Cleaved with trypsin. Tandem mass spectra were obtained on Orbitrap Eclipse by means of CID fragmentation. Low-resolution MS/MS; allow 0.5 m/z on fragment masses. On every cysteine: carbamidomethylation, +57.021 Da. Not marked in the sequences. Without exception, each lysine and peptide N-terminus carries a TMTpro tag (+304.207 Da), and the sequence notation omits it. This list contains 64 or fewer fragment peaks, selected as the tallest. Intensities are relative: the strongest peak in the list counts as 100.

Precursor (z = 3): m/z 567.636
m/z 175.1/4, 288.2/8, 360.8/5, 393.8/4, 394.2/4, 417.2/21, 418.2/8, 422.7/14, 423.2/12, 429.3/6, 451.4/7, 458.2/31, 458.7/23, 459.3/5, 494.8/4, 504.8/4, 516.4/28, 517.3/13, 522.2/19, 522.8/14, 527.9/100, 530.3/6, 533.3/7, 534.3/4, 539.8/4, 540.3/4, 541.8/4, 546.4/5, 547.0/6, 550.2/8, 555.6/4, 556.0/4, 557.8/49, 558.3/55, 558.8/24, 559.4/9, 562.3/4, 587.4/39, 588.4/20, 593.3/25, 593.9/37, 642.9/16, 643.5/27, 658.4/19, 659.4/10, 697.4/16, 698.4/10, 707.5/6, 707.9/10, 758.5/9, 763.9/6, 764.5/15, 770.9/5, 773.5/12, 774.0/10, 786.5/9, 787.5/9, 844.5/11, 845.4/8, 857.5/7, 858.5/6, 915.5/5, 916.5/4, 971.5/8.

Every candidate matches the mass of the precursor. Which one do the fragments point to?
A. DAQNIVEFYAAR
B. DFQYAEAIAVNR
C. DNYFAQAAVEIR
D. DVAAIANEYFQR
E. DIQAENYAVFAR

C: DNYFAQAAVEIR. How many b and y ions does each candidate match? 2 for A, 5 for B, 14 for C, 4 for D and 2 for E.

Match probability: 0.99
Identified fragments: y1 at 175.1 | y2 at 288.2 | y7(2+) at 393.8 | y3 at 417.2 | y3+i at 418.2 | y8(2+) at 429.3 | b5(2+) at 458.2 | y4 at 516.4 | b6(2+) at 522.2 | b7(2+) at 557.8 | y5 at 587.4 | y5+i at 588.4 | b8(2+) at 593.3 | b9(2+) at 642.9 | y6 at 658.4 | y6+i at 659.4 | b3 at 697.4 | b10(2+) at 707.5 | b11(2+) at 763.9 | y7 at 786.5 | b4 at 844.5 | y8 at 857.5 | b5 at 915.5